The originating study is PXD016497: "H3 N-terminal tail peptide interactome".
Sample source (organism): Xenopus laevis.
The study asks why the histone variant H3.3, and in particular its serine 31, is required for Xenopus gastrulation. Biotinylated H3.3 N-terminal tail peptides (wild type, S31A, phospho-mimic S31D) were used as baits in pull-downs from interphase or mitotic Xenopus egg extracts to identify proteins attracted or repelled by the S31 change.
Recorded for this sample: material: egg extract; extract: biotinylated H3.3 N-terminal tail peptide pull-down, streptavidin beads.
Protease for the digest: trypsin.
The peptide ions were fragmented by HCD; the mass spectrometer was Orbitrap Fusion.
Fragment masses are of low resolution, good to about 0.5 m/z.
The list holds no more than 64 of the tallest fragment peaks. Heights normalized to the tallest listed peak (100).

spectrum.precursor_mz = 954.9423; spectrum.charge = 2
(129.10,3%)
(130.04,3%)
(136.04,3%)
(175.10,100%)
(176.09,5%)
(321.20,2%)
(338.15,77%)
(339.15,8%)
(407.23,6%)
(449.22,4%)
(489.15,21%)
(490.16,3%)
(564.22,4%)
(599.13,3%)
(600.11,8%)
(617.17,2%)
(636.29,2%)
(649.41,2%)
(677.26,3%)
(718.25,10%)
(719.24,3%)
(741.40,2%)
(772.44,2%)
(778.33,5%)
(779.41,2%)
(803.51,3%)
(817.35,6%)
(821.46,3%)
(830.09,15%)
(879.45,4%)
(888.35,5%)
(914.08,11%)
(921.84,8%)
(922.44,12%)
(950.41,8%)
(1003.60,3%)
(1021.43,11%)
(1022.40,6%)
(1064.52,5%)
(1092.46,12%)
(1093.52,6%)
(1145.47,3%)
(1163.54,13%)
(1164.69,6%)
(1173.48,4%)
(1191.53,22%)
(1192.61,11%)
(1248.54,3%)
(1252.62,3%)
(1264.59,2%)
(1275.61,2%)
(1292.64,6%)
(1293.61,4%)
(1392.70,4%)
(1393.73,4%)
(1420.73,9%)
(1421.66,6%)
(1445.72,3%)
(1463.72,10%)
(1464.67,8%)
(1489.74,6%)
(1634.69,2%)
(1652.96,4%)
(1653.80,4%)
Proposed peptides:
  EYRDLTTAAAVTQC[+47.9847]YR (very likely)
Formula: C79H125N23O30S
Precursor error: +0.9 ppm
Explained intensity: 77%
Stretches of unproven order: E1-R3
Assigned peaks: 136.04 -> imm(Y) | 175.10 -> y(1) | 321.20 -> y(2)-NH3 | 338.15 -> y(2) | 449.22 -> b(3) | 489.15 -> y(3) | 490.16 -> y(3) iso1 | 564.22 -> b(4) | 599.13 -> y(4)-H2O | 600.11 -> y(4)-NH3 | 617.17 -> y(4) | 649.41 -> a(5) | 677.26 -> b(5) | 718.25 -> y(5) | 719.24 -> y(5) iso1 | 778.33 -> b(6) | 779.41 -> b(6) iso1 | 817.35 -> y(6) | 879.45 -> b(7) | 888.35 -> y(7) | 922.44 -> a(8) | 950.41 -> b(8) | 1003.60 -> b(9)-H2O | 1021.43 -> b(9) | 1022.40 -> b(9) iso1 | 1064.52 -> a(10) | 1092.46 -> b(10) | 1093.52 -> b(10) iso1 | 1163.54 -> a(11) | 1173.48 -> b(11)-H2O | 1191.53 -> b(11) | 1192.61 -> b(11) iso1 | 1264.59 -> a(12) | 1275.61 -> b(12)-NH3 | 1292.64 -> b(12) | 1293.61 -> b(12) iso1 | 1392.70 -> a(13) | 1420.73 -> b(13) | 1421.66 -> b(13) iso1